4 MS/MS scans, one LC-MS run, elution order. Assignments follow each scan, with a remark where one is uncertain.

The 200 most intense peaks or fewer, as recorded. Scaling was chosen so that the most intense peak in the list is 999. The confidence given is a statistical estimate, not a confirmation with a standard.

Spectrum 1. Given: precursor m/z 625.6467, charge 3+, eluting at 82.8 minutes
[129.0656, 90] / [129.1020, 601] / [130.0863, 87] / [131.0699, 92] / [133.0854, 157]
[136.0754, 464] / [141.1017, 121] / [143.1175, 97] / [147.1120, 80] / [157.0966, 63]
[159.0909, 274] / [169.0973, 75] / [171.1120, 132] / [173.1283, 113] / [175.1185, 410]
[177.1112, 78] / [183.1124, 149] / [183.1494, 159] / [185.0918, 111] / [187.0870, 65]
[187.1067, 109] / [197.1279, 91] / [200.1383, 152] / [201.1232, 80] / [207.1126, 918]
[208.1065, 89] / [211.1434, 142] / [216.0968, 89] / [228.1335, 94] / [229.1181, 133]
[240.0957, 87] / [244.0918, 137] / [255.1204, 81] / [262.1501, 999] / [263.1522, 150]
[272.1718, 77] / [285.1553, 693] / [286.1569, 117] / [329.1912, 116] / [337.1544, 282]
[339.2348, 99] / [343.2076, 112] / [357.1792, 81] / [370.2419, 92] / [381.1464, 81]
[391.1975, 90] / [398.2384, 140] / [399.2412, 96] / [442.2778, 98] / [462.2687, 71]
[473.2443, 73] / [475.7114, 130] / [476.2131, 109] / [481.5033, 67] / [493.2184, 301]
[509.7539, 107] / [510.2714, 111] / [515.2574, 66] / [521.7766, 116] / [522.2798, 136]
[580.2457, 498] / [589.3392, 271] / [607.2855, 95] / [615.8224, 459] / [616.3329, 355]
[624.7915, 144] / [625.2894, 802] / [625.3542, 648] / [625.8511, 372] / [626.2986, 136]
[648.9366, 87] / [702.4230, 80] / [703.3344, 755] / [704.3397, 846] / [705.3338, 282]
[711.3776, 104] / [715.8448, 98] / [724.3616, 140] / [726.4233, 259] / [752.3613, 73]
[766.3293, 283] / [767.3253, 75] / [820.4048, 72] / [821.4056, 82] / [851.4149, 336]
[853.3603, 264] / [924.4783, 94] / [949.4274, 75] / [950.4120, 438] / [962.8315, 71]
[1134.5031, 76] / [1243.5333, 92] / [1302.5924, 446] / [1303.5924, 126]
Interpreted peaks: 207.1126 is a2, 580.2457 is y5, 1302.5924 is y12, 950.4120 is y8, 175.1185 is y1, 493.2184 is y4, 766.3293 is y6, 159.0909 is immonium W, 853.3603 is y7, 475.7114 is y8++, 1303.5924 is y12 isotope, 476.2131 is y8++ isotope, 715.8448 is y13++, 1134.5031 is y10, 515.2574 is y14+++
Peptide: SFPIKPAPSPSWSGSC(pam)R
Est. probability: 0.70
Next best: something unlisted (prob. 0.30)

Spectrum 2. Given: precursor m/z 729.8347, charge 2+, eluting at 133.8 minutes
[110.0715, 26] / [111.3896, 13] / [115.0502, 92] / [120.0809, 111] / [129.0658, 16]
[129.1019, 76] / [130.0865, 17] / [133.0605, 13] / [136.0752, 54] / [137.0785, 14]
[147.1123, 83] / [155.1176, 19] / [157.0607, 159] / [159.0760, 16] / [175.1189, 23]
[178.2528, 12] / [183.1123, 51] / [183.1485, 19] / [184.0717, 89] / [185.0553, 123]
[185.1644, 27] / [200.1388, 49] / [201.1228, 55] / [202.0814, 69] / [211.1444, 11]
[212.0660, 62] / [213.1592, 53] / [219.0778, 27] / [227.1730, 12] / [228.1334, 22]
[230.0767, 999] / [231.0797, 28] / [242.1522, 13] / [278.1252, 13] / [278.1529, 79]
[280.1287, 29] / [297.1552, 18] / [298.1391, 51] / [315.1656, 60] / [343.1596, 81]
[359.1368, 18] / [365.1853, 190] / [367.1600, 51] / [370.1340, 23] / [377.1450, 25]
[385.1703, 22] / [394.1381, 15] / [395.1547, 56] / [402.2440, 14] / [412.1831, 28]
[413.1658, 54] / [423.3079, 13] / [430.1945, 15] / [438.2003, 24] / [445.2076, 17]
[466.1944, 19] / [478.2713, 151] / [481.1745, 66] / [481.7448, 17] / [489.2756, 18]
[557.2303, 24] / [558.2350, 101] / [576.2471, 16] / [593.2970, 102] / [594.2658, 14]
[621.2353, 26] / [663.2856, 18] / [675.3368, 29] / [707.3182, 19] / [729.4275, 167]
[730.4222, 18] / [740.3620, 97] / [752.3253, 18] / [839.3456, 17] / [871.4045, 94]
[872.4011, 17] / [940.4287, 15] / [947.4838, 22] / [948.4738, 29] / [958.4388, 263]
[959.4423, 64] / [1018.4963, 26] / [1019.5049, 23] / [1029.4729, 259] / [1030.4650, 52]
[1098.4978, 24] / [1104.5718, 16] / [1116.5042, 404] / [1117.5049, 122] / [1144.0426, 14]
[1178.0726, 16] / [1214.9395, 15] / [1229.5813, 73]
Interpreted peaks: 230.0767 is b2, 1116.5042 is y10, 958.4388 is y8, 1029.4729 is y9, 365.1853 is y3, 478.2713 is y4, 1117.5049 is y10 isotope, 120.0809 is immonium F, 593.2970 is y5, 740.3620 is y6, 871.4045 is y7, 147.1123 is y1, 343.1596 is b3, 278.1529 is y2, 129.1019 is y1-H2O, 1229.5813 is y11, 202.0814 is a2, 481.1745 is int(SMFD), 959.4423 is y8 isotope, 212.0660 is b2-H2O, 315.1656 is a3, 201.1228 is int(LS), 413.1658 is b4-NH3, 183.1123 is int(LS-H2O), 231.0797 is b2 isotope, 412.1831 is b4-H2O, 219.0778 is int(SM), 1098.4978 is y10-H2O, 872.4011 is y7 isotope, 130.0865 is y1-NH3, 159.0760 is int(SA), 430.1945 is b4, 940.4287 is y8-H2O
Peptide: NN(deam)LSASMFDLSMK
Est. probability: 0.75
Next best: N(deam)NLSASMFDLSMK (prob. 0.20)
Positional isomers that this scan does not fully resolve.
Protein match: Rab11 family-interacting protein 5 (Rab11fip5, Q8R361)
Residues: 171-183

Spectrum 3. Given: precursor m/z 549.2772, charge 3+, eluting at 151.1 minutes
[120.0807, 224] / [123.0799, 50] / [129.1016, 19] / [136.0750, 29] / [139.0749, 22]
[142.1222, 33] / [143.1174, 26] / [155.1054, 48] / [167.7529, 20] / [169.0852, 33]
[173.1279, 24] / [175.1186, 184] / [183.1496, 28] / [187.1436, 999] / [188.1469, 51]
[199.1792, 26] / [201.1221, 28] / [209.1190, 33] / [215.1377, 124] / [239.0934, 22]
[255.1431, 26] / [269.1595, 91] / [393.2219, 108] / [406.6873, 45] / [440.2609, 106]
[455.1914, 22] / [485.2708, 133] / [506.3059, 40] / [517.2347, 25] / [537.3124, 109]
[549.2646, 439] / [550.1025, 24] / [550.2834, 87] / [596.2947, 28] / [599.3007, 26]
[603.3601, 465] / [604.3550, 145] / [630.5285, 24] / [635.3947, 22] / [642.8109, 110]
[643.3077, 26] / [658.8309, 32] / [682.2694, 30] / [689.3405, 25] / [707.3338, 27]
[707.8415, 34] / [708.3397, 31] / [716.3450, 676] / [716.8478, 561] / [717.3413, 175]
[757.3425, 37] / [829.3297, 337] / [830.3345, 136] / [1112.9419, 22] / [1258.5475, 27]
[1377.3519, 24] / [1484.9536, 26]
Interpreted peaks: 187.1436 is a2, 716.3450 is y12++, 716.8478 is y12++ isotope, 603.3601 is y5, 120.0807 is immonium F, 175.1186 is y1, 215.1377 is b2, 642.8109 is y11++, 393.2219 is y3, 188.1469 is a2 isotope, 506.3059 is y4, 707.8415 is y12-H2O++ isotope, 708.3397 is y12-H2O++ 2nd isotope, 707.3338 is y12-H2O++, 643.3077 is y11++ isotope, 599.3007 is y10++
Peptide: TIFSTLENDPLFAR plus a sodium ion in place of a proton (+21.982 Da), site not determined
Est. probability: 0.90
Protein match: Peroxisomal acyl-coenzyme A oxidase 3 (Acox3, Q9EPL9)
Residues: 50-63

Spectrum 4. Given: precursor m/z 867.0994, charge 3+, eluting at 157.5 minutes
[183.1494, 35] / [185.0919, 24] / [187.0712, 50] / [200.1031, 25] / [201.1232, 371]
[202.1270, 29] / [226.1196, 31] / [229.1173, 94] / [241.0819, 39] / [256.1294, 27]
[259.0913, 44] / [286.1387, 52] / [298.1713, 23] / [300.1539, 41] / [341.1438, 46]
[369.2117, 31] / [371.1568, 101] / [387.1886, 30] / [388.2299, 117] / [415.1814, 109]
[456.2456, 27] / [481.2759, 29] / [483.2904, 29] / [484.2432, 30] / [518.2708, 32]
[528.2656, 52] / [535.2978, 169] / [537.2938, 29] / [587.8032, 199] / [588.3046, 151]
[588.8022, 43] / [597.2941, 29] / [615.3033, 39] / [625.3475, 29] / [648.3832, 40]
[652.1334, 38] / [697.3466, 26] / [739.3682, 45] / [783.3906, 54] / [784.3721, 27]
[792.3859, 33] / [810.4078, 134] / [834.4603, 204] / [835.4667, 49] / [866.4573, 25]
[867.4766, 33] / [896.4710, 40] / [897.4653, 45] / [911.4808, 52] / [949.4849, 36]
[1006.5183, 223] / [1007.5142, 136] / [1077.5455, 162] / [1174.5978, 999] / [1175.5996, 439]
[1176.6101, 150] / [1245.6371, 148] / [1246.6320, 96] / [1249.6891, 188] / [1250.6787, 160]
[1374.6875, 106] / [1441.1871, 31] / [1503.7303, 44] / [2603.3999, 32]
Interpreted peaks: 1174.5978 is y11, 1175.5996 is y11 isotope, 201.1232 is a2, 1006.5183 is y9, 834.4603 is y7, 587.8032 is y11++, 535.2978 is y5, 1077.5455 is y10, 588.3046 is y11++ isotope, 1176.6101 is y11 2nd isotope, 1245.6371 is y12, 1007.5142 is y9 isotope, 388.2299 is y4, 415.1814 is b4, 1374.6875 is y13, 1246.6320 is y12 isotope, 229.1173 is b2, 783.3906 is b8, 286.1387 is b3, 528.2656 is b5, 187.0712 is int(GE), 835.4667 is y7 isotope, 341.1438 is int(PAGD), 259.0913 is int(EE), 1503.7303 is y14, 588.8022 is y11++ 2nd isotope, 300.1539 is int(IGE), 896.4710 is b9, 648.3832 is y6, 241.0819 is int(EE-H2O), 615.3033 is b6, 949.4849 is y8, 518.2708 is y5-NH3, 369.2117 is int(LSPA), 226.1196 is int(PAG), 387.1886 is a4, 202.1270 is a2 isotope, 481.2759 is int(PAIAQ), 256.1294 is int(SPA), 200.1031 is int(AQ), 185.0919 is int(SP)
Peptide: DIGELSPAIAQEEAPAGDWLFGGVR selected as M+1
Est. probability: 0.99
Stretches of unproven order: D1-I2, P7-A8, A10-Q11, G22-R25

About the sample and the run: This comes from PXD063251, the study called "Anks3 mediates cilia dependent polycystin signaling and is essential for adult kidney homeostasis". Organism of origin: Mus musculus. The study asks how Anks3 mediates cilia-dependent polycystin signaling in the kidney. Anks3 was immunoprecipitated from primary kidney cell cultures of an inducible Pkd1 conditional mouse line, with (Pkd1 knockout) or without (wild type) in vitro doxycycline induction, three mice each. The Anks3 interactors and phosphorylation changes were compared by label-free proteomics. Sample conditions: strain: Pkd1 flox/flox; Pax8rtTA; TetOCre; material: primary kidney cell culture; extract: anti-Anks3 immunoprecipitate, 75 kDa gel band. enzyme=trypsin. Spectrometer: Q Exactive Plus.